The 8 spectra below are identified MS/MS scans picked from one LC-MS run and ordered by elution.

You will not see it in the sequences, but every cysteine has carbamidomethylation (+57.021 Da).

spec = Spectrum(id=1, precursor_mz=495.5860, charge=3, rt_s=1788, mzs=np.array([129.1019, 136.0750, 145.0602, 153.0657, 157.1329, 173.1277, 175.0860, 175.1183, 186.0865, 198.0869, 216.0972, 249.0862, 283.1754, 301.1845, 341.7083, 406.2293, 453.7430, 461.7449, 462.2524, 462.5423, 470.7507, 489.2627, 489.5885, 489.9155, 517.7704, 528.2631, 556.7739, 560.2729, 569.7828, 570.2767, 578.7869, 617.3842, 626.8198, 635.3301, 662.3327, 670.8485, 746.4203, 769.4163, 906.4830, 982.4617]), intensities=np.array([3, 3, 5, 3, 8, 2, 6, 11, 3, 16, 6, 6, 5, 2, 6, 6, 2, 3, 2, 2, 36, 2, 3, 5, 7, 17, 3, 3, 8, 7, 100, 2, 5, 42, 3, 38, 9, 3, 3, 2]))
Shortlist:
* GSAITDEELHTRR, confident, 99%
Molecular formula: C60H101N21O23; Calculated mass: 1483.7379 Da; Precursor error: -1.2 ppm
Peak identities: b2 at 145.0602 | y1 at 175.1183 | b3-H2O at 198.0869 | b3 at 216.0972 | y5²⁺ at 341.7083 | y6²⁺ at 406.2293 | y7-H2O²⁺ at 461.7449 | y7²⁺ at 470.7507 | y8²⁺ at 528.2631 | y9-H2O²⁺ at 569.7828 | y9-NH3²⁺ at 570.2767 | y9²⁺ at 578.7869 | y10-NH3²⁺ at 626.8198 | y10²⁺ at 635.3301 | y11-NH3²⁺ at 662.3327 | y11²⁺ at 670.8485

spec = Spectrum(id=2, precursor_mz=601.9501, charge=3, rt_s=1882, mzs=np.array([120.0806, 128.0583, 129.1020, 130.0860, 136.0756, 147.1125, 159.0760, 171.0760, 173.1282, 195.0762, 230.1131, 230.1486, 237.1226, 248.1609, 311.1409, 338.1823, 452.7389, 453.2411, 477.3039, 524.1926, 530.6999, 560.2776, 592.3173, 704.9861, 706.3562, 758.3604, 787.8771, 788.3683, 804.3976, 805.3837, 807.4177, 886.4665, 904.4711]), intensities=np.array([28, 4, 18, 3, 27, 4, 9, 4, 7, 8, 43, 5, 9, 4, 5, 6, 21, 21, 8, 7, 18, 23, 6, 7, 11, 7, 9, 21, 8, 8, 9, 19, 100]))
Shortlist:
* TQYTGDSFPTNDTTKK, probable, 90%
Molecular formula: C77H118N20O30; Calculated mass: 1802.8323 Da; Precursor error: -2.1 ppm
Peak identities: immonium F at 120.0806 | y1-H2O at 129.1020 | y1-NH3 at 130.0860 | immonium Y at 136.0756 | y1 at 147.1125 | int TG at 159.0760 | b2 at 230.1131 | y4-H2O²⁺ at 230.1486 | y8²⁺ at 452.7389 | y8²⁺+i at 453.2411 | y4 at 477.3039 | y7 at 807.4177 | y8-H2O at 886.4665 | y8 at 904.4711

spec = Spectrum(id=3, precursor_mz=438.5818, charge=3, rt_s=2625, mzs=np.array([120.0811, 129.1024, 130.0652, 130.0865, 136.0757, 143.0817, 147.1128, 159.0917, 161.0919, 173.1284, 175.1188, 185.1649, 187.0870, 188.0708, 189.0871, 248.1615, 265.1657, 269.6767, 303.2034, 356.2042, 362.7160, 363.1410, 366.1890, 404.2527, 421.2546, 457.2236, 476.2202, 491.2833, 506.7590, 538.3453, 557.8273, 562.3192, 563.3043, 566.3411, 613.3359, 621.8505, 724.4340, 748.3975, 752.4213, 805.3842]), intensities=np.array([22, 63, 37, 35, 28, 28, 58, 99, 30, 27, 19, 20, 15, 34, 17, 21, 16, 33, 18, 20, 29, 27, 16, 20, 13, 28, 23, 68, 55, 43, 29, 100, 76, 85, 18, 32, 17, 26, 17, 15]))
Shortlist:
* AQRPLWASTGVK, confident, 99%
Molecular formula: C59H96N18O16; Calculated mass: 1312.7252 Da; Precursor error: -1.2 ppm
Peak identities: y1-H2O at 129.1024 | y1-NH3 at 130.0865 | y1 at 147.1128 | immonium W at 159.0917 | int ST-CO at 161.0919 | int ST at 189.0871 | y3 at 303.2034 | b3 at 356.2042 | y7-NH3²⁺ at 366.1890 | y4 at 404.2527 | y5 at 491.2833 | a5 at 538.3453 | y10²⁺ at 557.8273 | y6 at 562.3192 | b5 at 566.3411 | y11-NH3²⁺ at 613.3359 | y11²⁺ at 621.8505 | y7 at 748.3975 | b6 at 752.4213

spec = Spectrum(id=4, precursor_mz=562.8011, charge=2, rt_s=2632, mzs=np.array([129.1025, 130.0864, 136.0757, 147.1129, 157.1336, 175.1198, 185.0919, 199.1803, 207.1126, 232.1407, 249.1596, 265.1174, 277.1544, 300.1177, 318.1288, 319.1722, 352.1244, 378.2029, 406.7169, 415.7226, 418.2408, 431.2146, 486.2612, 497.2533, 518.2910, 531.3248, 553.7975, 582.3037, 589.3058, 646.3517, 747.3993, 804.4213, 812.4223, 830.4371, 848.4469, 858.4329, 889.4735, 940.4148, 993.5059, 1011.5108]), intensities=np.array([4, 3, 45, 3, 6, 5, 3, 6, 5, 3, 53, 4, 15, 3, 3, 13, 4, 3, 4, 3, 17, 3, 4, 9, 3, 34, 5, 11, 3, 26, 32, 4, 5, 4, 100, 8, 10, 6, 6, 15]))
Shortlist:
* LYTTDLVSGR, confident, 99%
Molecular formula: C49H81N13O17; Calculated mass: 1123.5873 Da; Precursor error: +0.3 ppm
Peak identities: immonium Y at 136.0757 | y1 at 175.1198 | y2 at 232.1407 | a2 at 249.1596 | int YT at 265.1174 | b2 at 277.1544 | int TTD-H2O at 300.1177 | int TTD at 318.1288 | y3 at 319.1722 | b3 at 378.2029 | y8-H2O²⁺ at 415.7226 | y4 at 418.2408 | int TTDL at 431.2146 | y9-H2O²⁺ at 497.2533 | y5 at 531.3248 | p-H2O²⁺ at 553.7975 | y6 at 646.3517 | y7 at 747.3993 | y8-H2O at 830.4371 | y8 at 848.4469 | y9-H2O at 993.5059 | y9 at 1011.5108

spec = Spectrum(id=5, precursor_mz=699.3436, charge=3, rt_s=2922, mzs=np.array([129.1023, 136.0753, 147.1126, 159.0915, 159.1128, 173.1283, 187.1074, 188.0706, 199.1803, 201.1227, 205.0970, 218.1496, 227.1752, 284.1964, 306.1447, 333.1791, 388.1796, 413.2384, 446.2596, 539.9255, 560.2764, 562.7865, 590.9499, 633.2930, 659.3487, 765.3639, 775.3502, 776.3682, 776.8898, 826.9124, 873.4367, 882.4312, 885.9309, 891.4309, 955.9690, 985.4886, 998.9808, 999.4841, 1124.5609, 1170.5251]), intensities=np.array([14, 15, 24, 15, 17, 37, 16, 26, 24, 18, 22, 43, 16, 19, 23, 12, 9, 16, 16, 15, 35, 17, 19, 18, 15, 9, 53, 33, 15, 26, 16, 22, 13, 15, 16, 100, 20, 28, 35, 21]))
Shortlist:
* VSEQTNEALHNAQIDLDAK, probable, 90%
Molecular formula: C87H142N26O34; Calculated mass: 2095.0182 Da; Precursor error: -4.4 ppm
Peak identities: y1-H2O at 129.1023 | y1 at 147.1126 | a2 at 159.1128 | b2 at 187.1074 | y2-NH3 at 201.1227 | y2 at 218.1496 | y3 at 333.1791 | y4 at 446.2596 | y10²⁺ at 562.7865 | y15²⁺ at 826.9124 | b16²⁺ at 882.4312 | y18²⁺ at 998.9808 | y18²⁺+i at 999.4841 | y10 at 1124.5609

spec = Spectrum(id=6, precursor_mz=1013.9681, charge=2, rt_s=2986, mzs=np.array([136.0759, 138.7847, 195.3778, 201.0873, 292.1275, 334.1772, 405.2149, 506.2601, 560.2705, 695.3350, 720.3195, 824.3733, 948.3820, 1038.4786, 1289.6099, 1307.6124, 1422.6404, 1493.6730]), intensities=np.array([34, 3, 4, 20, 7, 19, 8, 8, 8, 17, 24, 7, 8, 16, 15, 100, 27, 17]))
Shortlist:
* LGYAEADPTADVEGYDAAAK, probable, 90%
Molecular formula: C88H131N21O34; Calculated mass: 2025.9167 Da; Precursor error: +2.4 ppm
Peak identities: immonium Y at 136.0759 | int AE at 201.0873 | int GYA at 292.1275 | b3 at 334.1772 | b4 at 405.2149 | y7 at 695.3350 | b7 at 720.3195 | y8 at 824.3733 | y10 at 1038.4786 | y13-H2O at 1289.6099 | y13 at 1307.6124 | y14 at 1422.6404 | y15 at 1493.6730

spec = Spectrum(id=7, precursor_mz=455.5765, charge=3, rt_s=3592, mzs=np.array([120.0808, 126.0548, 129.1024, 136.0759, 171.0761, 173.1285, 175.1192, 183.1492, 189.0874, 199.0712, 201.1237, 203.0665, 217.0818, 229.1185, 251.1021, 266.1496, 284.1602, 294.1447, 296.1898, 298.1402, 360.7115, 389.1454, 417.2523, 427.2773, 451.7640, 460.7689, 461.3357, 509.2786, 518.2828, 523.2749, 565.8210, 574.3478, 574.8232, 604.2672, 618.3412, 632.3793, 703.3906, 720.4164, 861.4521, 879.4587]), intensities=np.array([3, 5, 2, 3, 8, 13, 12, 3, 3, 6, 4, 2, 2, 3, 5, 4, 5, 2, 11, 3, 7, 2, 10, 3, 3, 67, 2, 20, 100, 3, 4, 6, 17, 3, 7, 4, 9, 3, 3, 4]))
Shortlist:
* ESIDSLEFLRR, confident, 99%
Molecular formula: C59H97N17O20; Calculated mass: 1363.7096 Da; Precursor error: -1.4 ppm
Peak identities: immonium F at 120.0808 | int SI-CO at 173.1285 | y1 at 175.1192 | a2 at 189.0874 | b2-H2O at 199.0712 | int SI at 201.1237 | int DS at 203.0665 | b2 at 217.0818 | int ID at 229.1185 | y4²⁺ at 296.1898 | y5²⁺ at 360.7115 | y6²⁺ at 417.2523 | y3-NH3 at 427.2773 | y7-H2O²⁺ at 451.7640 | y7²⁺ at 460.7689 | y8-H2O²⁺ at 509.2786 | y8²⁺ at 518.2828 | y9-H2O²⁺ at 565.8210 | y4-NH3 at 574.3478 | y9²⁺ at 574.8232 | y10²⁺ at 618.3412 | y5-NH3 at 703.3906 | y5 at 720.4164

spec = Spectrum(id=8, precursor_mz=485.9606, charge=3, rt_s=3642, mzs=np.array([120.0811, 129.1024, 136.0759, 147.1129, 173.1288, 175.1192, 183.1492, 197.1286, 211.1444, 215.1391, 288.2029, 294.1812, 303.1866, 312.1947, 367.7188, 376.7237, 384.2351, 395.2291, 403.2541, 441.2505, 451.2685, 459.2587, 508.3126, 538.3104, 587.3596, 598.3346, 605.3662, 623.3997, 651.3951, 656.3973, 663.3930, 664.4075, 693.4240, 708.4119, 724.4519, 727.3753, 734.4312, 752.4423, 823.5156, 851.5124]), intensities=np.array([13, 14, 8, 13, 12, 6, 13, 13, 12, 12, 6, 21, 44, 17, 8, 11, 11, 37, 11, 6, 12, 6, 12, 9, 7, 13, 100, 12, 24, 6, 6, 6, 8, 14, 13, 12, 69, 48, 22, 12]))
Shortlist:
* AGVRPGLTVPITFK, confident, 99%
Molecular formula: C68H114N18O17; Calculated mass: 1454.8609 Da; Precursor error: -0.7 ppm
Peak identities: immonium F at 120.0811 | y1-H2O at 129.1024 | y1 at 147.1129 | int PI-CO at 183.1492 | int VP at 197.1286 | int PI at 211.1444 | int LT at 215.1391 | y2 at 294.1812 | y5²⁺ at 303.1866 | int PIT at 312.1947 | b8-H2O²⁺ at 367.7188 | b8²⁺ at 376.7237 | b4 at 384.2351 | y3 at 395.2291 | y8-NH3²⁺ at 451.2685 | int PITF at 459.2587 | y4 at 508.3126 | b6 at 538.3104 | y5-H2O at 587.3596 | y5 at 605.3662 | a7 at 623.3997 | b7 at 651.3951 | y12²⁺ at 664.4075 | a8 at 724.4519 | b8-H2O at 734.4312 | b8 at 752.4423 | a9 at 823.5156 | b9 at 851.5124

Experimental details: Digestion enzyme: trypsin. Acquired on Q Exactive with HCD.